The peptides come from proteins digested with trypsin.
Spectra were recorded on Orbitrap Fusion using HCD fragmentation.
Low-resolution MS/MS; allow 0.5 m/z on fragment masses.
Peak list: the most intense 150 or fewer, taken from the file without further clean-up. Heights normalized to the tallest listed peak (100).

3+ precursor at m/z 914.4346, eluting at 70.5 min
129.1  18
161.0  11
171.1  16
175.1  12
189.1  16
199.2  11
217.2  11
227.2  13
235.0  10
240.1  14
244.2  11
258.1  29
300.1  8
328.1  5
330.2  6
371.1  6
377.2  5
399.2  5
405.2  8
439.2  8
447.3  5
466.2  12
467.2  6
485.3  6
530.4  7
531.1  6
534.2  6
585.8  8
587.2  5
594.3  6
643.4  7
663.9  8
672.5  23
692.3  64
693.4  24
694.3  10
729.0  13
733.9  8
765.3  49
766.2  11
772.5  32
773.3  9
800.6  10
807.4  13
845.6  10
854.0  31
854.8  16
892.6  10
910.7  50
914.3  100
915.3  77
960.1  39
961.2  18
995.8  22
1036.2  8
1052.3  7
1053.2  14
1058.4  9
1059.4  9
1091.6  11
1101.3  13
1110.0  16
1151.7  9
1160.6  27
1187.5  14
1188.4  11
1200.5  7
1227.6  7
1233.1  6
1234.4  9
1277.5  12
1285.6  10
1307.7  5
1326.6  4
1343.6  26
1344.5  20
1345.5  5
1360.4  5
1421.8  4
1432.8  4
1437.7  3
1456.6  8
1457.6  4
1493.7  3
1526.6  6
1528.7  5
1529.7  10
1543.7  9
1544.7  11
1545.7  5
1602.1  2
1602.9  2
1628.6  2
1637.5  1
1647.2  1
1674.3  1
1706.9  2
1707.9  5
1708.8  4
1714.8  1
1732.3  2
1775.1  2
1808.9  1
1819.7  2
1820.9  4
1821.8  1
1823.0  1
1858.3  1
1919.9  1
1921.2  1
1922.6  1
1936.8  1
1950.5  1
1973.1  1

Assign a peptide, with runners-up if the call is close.
STSFTNNAVLYSIGVENHDPESGFR
Probability: 0.99

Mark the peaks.
mz,ion
161.0,a2
171.1,b2-H2O
175.1,y1
189.1,b2
258.1,b3-H2O
405.2,b4-H2O
466.2,y4
594.3,y10^2
643.4,b12^2
672.5,y12^2
692.3,y6
693.4,y6+i
729.0,y13^2
772.5,y14^2
807.4,y7
854.0,y15^2
910.7,y16^2
960.1,y17^2
995.8,y18^2
1058.4,y9
1110.0,y20^2
1187.5,y10
1188.4,y10+i
1277.5,y23^2
1285.6,b12
1326.6,y12-NH3
1343.6,y12
1344.5,y12+i
1437.7,b14-H2O
1456.6,y13
1457.6,y13+i
1526.6,y14-NH3
1543.7,y14
1706.9,y15
1819.7,y16

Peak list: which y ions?
y1, y4, y6, y7, y9, y10, y12, y13, y14, y15, y16, y17, y18, y20 and y23.

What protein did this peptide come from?
Polynucleotide 5'-hydroxyl-kinase NOL9 (nol9.L, A0A974CGE4), residues 201 to 225.

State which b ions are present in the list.
b2 and b12.

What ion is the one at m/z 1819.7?
Identity of m/z 1819.7: y16 - the last 16 residues (LYSIGVENHDPESGFR), charge 1+.